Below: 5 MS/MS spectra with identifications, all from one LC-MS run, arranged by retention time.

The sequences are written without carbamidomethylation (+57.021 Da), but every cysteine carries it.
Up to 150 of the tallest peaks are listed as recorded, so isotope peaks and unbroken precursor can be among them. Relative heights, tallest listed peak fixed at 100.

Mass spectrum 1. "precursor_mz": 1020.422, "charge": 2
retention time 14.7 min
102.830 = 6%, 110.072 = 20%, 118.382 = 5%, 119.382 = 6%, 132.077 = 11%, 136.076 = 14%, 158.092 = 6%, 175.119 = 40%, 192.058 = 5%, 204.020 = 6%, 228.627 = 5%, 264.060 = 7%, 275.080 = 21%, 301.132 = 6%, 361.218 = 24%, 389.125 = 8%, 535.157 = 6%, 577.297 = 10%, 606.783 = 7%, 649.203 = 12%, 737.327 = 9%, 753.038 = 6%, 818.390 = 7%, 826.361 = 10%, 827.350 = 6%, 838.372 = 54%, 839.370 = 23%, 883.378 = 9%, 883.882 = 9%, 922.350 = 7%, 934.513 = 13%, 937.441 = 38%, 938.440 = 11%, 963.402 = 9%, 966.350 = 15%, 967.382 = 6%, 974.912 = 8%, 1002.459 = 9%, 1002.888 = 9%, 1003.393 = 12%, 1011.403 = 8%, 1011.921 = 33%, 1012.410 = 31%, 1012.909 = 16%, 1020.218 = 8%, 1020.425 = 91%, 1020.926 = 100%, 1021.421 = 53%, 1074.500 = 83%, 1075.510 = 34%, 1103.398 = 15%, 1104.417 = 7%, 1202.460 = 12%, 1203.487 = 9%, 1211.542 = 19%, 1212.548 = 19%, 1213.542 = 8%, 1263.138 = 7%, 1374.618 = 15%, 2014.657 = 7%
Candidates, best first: {"NCNGGYYHHVTCSESVR": "99%"}
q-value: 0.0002 | Order not fixed by the main ion series: G4-Y6, S13-E14, S15-V16
Interpreted peaks:
110.072  immonium H
136.076  immonium Y
158.092  y1-NH3
175.119  y1
275.080  b2
361.218  y3
389.125  b3
577.297  y5
649.203  b6-NH3
737.327  y6
826.361  y14++
838.372  y7
839.370  y7 M+1
883.378  y15++
883.882  y15++ M+1
937.441  y8
938.440  y8 M+1
963.402  y16++
966.350  b8
1011.403  parent-H2O++
1011.921  parent-NH3++
1020.425  parent++
1020.926  parent++ M+1
1021.421  parent++ M+2
1074.500  y9
1075.510  y9 M+1
1103.398  b9
1202.460  b10
1211.542  y10
1212.548  y10 M+1
1213.542  y10 M+2
1374.618  y11

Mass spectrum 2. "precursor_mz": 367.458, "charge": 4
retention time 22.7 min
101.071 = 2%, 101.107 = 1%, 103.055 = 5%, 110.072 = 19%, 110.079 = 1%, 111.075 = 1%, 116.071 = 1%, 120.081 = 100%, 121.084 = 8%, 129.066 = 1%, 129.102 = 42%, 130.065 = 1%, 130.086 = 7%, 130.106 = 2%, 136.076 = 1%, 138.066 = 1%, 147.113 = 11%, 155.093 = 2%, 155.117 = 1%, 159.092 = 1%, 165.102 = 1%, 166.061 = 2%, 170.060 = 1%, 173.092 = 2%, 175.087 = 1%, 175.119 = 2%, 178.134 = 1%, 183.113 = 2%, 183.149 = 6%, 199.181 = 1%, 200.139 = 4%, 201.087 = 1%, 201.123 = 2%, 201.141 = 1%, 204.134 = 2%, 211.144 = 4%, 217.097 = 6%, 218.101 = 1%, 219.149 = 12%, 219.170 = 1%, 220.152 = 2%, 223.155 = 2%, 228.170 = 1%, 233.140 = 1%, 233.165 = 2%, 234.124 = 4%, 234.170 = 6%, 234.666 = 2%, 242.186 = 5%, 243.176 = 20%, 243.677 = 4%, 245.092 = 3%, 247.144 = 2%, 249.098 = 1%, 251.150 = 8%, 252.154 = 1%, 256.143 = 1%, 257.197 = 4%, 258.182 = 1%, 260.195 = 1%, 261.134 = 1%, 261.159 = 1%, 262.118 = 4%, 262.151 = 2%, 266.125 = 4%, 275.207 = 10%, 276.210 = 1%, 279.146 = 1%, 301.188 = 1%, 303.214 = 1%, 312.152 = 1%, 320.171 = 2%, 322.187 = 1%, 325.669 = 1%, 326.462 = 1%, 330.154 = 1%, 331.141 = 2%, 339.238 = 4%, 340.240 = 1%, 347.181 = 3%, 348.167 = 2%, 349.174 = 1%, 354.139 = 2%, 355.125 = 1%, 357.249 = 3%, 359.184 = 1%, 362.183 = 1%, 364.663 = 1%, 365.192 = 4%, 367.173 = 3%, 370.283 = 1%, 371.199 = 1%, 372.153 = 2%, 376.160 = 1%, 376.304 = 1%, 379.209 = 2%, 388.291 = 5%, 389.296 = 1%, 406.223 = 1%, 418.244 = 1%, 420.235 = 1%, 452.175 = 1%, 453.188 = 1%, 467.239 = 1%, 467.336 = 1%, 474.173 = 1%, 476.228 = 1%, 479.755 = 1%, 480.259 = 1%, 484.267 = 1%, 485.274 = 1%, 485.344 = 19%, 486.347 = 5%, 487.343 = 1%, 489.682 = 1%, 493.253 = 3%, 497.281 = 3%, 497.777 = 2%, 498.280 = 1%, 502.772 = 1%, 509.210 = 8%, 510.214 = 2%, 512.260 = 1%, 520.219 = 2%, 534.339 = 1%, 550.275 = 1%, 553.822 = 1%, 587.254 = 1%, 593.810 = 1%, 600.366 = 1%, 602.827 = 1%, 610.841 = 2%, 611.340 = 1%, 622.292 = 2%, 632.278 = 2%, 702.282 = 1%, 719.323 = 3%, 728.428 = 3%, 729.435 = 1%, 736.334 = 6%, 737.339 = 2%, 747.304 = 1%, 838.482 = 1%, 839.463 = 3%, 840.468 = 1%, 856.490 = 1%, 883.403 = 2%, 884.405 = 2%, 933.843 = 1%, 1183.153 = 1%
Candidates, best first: {"VFNLHQGADPLKK": "99%"}
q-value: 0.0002 | Order not fixed by the main ion series: V1-F2, G7-A8
Interpreted peaks:
101.071  immonium Q
101.107  immonium K
110.072  immonium H
111.075  immonium H M+1
120.081  immonium F
121.084  immonium F M+1
129.066  GA internal
129.102  y1-H2O
130.086  y1-NH3
130.106  y1-H2O M+1
147.113  y1
183.149  PL-CO internal
211.144  PL internal
219.149  a2
220.152  a2 M+1
223.155  LH-CO internal
234.124  FN-CO internal
242.186  LK internal
243.176  y4++
243.677  y4++ M+1
247.144  b2
251.150  LH internal
252.154  LH internal M+1
257.197  y2-H2O
258.182  y2-NH3
262.118  FN internal
266.125  HQ internal
275.207  y2
276.210  y2 M+1
339.238  PLK internal
340.240  PLK internal M+1
365.192  NLH internal
370.283  y3-H2O
372.153  QGAD internal
379.209  LHQ internal
388.291  y3
389.296  y3 M+1
420.235  y8-NH3++
467.336  y4-H2O
485.344  y4
486.347  y4 M+1
493.253  NLHQ internal
497.281  y9++
512.260  FNLH internal
553.822  y10++
600.366  y5
610.841  y11++
611.340  y11++ M+1
728.428  y7
729.435  y7 M+1
838.482  y8-H2O
839.463  y8-NH3
840.468  y8-NH3 M+1
856.490  y8

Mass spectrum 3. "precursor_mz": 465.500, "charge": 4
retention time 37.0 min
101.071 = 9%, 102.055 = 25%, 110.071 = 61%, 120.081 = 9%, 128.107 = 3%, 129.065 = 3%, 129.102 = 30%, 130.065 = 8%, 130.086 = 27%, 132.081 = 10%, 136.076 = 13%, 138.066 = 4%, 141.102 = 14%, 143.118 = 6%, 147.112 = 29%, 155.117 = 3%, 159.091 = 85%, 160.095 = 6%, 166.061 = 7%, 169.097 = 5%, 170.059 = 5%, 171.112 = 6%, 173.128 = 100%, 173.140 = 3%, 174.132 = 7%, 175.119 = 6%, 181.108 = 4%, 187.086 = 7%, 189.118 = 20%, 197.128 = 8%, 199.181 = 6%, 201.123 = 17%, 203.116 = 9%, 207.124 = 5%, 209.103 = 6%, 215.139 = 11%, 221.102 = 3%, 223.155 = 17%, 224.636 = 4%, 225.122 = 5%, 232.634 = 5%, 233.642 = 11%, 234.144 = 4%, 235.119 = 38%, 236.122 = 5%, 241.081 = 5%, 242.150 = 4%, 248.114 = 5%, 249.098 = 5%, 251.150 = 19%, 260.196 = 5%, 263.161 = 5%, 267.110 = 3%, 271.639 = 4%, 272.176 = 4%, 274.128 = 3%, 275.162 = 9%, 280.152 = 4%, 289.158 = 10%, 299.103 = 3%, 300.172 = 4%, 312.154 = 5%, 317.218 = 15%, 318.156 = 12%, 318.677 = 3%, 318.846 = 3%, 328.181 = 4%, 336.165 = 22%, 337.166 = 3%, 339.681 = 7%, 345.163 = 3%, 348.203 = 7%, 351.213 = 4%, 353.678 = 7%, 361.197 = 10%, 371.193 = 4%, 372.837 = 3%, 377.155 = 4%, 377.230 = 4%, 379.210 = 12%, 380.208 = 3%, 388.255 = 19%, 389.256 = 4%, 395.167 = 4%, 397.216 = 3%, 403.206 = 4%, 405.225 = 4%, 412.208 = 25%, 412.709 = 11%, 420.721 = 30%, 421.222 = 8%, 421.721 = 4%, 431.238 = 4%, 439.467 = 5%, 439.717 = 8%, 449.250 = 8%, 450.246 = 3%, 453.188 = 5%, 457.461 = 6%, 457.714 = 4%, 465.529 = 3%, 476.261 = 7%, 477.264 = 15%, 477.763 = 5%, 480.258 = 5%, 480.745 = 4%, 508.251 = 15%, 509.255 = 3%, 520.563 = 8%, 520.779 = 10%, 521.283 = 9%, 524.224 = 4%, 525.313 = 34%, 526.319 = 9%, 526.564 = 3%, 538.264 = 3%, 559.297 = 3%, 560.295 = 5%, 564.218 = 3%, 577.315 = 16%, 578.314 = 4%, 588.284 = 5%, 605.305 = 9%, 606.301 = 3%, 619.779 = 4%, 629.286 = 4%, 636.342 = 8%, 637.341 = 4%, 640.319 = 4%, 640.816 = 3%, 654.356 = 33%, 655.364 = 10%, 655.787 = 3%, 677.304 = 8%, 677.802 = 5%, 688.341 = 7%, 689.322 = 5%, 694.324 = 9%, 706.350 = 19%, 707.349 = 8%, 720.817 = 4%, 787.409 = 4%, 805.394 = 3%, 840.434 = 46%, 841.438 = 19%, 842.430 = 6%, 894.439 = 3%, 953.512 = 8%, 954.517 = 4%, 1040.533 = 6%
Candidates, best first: {"TPHIQELSLWEHAGLK": "99%"}
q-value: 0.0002 | Order not fixed by the main ion series: T1-H3
Interpreted peaks:
101.071  immonium Q
102.055  immonium E
110.071  immonium H
129.065  AG internal
129.102  y1-H2O
130.086  y1-NH3
147.112  y1
159.091  immonium W
160.095  immonium W M+1
171.112  a2
173.128  LS-CO internal
174.132  LS-CO internal M+1
181.108  HA-CO internal
201.123  LS internal
207.124  PH-CO internal
209.103  HA internal
223.155  HI-CO internal
235.119  PH internal
236.122  PH internal M+1
242.150  IQ internal
249.098  EH-H2O internal
251.150  HI internal
260.196  y2
263.161  y5++
267.110  EH internal
272.176  LW-CO internal
280.152  b5-H2O++
289.158  b5++
300.172  LW internal
317.218  y3
318.156  b3-H2O
318.677  y6-H2O++
336.165  b3
337.166  b3 M+1
345.163  b6-NH3++
348.203  PHI internal
353.678  b6++
371.193  IQE internal
379.210  HIQ internal
388.255  y4
389.256  y4 M+1
395.167  EHAG internal
412.208  y7-NH3++
412.709  y7-NH3++ M+1
420.721  y7++
421.222  y7++ M+1
421.721  y7++ M+2
431.238  b4-H2O
449.250  b4
453.188  WEH internal
476.261  PHIQ internal
477.264  y8++
477.763  y8++ M+1
508.251  HIQE internal
509.255  HIQE internal M+1
520.779  y9++
521.283  y9++ M+1
524.224  WEHA internal
525.313  y5
526.319  y5 M+1
559.297  b5-H2O
605.305  PHIQE internal
636.342  y6-H2O
637.341  y6-H2O M+1
654.356  y6
655.364  y6 M+1
688.341  b6-H2O
689.322  b6-NH3
706.350  b6
707.349  b6 M+1
840.434  y7
841.438  y7 M+1
953.512  y8
954.517  y8 M+1

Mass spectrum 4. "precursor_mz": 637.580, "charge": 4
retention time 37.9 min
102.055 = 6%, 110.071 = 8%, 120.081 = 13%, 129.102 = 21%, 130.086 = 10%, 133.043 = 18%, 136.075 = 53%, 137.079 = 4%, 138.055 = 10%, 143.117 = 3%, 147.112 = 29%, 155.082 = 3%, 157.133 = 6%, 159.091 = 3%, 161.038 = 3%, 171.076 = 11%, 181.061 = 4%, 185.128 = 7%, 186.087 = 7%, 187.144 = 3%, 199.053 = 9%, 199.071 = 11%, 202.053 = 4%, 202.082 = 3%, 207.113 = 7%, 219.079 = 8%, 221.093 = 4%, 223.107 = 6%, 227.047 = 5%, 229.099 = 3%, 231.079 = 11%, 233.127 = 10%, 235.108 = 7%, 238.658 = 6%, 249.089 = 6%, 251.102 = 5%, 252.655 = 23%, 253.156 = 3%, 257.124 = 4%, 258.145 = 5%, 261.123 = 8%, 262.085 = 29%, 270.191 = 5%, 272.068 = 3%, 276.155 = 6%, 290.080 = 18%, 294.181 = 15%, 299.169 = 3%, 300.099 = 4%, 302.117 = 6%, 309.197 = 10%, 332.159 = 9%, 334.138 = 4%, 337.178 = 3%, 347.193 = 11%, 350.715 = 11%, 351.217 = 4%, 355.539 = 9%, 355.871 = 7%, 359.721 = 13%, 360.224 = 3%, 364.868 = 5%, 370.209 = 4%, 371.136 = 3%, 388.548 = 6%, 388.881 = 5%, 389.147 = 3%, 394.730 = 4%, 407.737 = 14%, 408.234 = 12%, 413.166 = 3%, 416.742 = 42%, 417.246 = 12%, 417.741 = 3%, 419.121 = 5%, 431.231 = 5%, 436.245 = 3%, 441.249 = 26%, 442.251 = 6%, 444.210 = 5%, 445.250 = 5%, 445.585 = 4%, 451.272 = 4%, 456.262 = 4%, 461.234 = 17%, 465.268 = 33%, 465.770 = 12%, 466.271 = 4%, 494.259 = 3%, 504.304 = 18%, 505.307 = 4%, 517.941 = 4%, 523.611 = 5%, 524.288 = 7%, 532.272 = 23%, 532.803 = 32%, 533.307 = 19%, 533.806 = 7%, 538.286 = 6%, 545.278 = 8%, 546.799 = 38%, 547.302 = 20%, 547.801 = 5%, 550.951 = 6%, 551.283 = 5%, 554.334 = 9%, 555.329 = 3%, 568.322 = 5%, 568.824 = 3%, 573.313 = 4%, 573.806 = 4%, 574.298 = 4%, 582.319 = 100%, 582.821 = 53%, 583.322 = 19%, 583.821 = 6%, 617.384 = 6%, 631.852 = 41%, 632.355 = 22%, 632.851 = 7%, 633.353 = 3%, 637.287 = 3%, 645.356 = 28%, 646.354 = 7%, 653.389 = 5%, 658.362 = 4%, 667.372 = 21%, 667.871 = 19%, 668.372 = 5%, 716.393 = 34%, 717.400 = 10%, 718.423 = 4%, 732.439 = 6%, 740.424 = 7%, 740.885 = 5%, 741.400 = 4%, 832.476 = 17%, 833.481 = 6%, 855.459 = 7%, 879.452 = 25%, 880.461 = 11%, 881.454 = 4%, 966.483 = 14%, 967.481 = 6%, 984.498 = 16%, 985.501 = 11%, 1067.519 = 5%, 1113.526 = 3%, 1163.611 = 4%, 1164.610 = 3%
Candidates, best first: {"RLPHLTNPYAVAM[+15.9949]TSYALANAEK": "99%"}
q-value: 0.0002 | Order not fixed by the main ion series: R1-L2, P3-H4
Interpreted peaks:
102.055  immonium E
110.071  immonium H
129.102  y1-H2O
130.086  y1-NH3
136.075  immonium Y
137.079  immonium Y M+1
147.112  y1
157.133  AL-CO internal
185.128  AL internal
186.087  AN internal
207.113  YA-CO internal
219.079  AM[+15.9949] internal
221.093  M[+15.9949]T-CO internal
223.107  SY-CO internal
231.079  M[+15.9949]T-H2O internal
233.127  PY-CO internal
235.108  YA internal
249.089  M[+15.9949]T internal
251.102  SY internal
252.655  b4++
253.156  b4++ M+1
257.124  ANA internal
258.145  y2-H2O
261.123  PY internal
270.191  b2
276.155  y2
299.169  LAN internal
309.197  b5++
332.159  PYA internal
347.193  y3
350.715  b6-H2O++
351.217  b6-H2O++ M+1
359.721  b6++
360.224  b6++ M+1
364.868  b9+++
370.209  ALAN internal
388.548  b10+++
388.881  b10+++ M+1
407.737  b7-H2O++
416.742  b7++
417.246  b7++ M+1
431.231  PYAV internal
444.210  y4-NH3
445.250  b12+++
445.585  b12+++ M+1
456.262  b8-H2O++
461.234  y4
465.268  b8++
465.770  b8++ M+1
466.271  b8++ M+2
494.259  b13+++
504.304  b4
505.307  b4 M+1
532.272  y5
538.286  b9-NH3++
546.799  b9++
547.302  b9++ M+1
547.801  b9++ M+2
573.313  b10-H2O++
573.806  b10-NH3++
582.319  b10++
582.821  b10++ M+1
583.322  b10++ M+2
583.821  b10++ M+3
617.384  b5
631.852  b11++
632.355  b11++ M+1
632.851  b11++ M+2
633.353  b11++ M+3
645.356  y6
646.354  y6 M+1
658.362  b12-H2O++
667.372  b12++
667.871  b12++ M+1
668.372  b12++ M+2
716.393  y7
717.400  y7 M+1
740.885  b13++
832.476  b7
833.481  b7 M+1
879.452  y8
880.461  y8 M+1
966.483  y9
967.481  y9 M+1

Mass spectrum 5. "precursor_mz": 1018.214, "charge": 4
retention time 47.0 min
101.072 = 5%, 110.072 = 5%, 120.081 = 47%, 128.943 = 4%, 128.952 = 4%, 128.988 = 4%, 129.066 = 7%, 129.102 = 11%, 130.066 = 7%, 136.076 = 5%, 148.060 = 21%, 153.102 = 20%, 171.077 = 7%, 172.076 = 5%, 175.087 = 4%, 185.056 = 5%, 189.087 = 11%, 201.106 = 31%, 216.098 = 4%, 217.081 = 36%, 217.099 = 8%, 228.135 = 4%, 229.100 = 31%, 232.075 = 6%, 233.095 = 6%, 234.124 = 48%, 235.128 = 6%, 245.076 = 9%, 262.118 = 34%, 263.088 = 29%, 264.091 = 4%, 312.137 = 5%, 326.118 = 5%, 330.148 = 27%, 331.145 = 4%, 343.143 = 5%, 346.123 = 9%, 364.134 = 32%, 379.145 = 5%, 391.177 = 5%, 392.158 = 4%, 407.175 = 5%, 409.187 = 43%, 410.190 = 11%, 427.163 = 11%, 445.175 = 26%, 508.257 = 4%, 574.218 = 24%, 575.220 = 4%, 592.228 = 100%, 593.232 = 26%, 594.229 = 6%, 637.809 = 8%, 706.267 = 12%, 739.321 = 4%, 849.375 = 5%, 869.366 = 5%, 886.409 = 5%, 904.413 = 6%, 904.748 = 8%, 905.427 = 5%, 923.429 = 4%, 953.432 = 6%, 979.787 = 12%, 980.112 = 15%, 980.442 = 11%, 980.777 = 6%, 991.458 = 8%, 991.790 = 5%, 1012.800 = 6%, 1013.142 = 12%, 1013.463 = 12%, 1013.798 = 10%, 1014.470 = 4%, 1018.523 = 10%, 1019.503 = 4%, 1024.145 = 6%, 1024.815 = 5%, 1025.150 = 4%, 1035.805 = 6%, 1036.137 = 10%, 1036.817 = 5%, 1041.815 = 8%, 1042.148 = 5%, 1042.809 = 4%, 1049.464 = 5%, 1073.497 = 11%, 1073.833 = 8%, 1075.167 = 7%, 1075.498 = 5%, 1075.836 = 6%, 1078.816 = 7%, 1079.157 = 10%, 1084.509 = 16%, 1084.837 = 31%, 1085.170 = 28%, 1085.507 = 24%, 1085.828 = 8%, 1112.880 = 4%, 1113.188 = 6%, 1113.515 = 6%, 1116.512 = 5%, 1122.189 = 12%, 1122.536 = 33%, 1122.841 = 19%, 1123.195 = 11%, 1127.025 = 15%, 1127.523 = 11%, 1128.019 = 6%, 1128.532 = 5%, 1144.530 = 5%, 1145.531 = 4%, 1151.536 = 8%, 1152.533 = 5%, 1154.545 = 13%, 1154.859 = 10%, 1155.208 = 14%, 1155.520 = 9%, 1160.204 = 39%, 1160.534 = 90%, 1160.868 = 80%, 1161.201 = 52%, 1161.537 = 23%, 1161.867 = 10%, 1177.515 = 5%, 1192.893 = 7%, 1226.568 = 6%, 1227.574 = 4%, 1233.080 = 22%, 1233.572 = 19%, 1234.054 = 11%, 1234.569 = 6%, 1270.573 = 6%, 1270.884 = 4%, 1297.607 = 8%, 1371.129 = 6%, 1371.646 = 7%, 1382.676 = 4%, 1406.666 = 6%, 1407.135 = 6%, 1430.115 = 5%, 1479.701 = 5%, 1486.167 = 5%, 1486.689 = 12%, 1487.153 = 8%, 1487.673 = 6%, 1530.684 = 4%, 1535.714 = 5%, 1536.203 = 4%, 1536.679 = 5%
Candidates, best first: {"NFFVCAFKPDGGCPRVEDTDRLEPEVSQLNPMTDE": "90%"}
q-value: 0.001 | Order not fixed by the main ion series: N1-F2, C5-A6, K8-D10, G11-E17, D18-E23, P24-E25, P31-M32
Interpreted peaks:
101.072  immonium Q
120.081  immonium F
148.060  y1
189.087  DT-CO internal
201.106  PM-CO internal
216.098  SQ internal
217.081  DT internal
228.135  LN internal
229.100  PM internal
232.075  CA internal
233.095  MT internal
234.124  a2
235.128  a2 M+1
245.076  y2-H2O
262.118  b2
263.088  y2
264.091  y2 M+1
312.137  PMT-H2O internal
330.148  PMT internal
331.145  VCA internal
343.143  NPM internal
346.123  y3-H2O
364.134  y3
379.145  CAF internal
391.177  b3-H2O
392.158  b3-NH3
407.175  FVC internal
409.187  b3
410.190  b3 M+1
445.175  PMTD internal
508.257  b4
574.218  y5-H2O
575.220  y5-H2O M+1
592.228  y5
593.232  y5 M+1
706.267  y6
739.321  b6
869.366  b7-NH3
886.409  b7
904.413  b23+++
904.748  b23+++ M+1
979.787  b25+++
991.458  b17++
1012.800  b26+++
1013.142  b26+++ M+1
1041.815  b27+++
1042.148  b27+++ M+1
1084.509  b28+++
1084.837  b28+++ M+1
1085.170  b28+++ M+2
1085.507  b28+++ M+3
1122.189  b29+++
1160.204  b30+++
1160.534  b30+++ M+1
1160.868  b30+++ M+2
1161.201  b30+++ M+3
1226.568  b10
1227.574  b10 M+1

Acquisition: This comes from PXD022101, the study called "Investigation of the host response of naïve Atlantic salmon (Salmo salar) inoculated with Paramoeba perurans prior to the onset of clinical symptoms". Biological source: Salmo salar. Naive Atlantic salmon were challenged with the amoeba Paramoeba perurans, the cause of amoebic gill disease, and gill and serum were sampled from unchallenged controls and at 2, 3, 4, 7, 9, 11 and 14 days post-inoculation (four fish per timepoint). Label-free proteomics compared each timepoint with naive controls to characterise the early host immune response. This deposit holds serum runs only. Sample details: material: blood serum. The digest was prepared with trypsin. Fragmentation by HCD; spectra measured on Q Exactive.